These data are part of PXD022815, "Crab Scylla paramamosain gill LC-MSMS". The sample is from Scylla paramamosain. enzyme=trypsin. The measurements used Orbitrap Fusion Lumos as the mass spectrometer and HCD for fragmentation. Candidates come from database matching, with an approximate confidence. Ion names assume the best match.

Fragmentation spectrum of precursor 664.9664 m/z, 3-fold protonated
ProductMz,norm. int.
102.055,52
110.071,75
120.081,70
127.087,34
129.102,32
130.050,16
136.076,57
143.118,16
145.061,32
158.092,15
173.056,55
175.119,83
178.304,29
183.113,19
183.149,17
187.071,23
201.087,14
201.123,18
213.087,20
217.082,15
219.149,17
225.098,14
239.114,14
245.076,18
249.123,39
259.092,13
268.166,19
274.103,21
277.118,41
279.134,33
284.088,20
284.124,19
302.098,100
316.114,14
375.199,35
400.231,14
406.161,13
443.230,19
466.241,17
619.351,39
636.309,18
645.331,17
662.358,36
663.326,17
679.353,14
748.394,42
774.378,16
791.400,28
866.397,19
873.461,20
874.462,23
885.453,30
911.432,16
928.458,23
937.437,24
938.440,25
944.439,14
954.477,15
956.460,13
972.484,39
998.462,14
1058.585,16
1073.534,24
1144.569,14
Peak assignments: no assignments
Assignment: no reliable match
Neutral mass: 1991.877 Da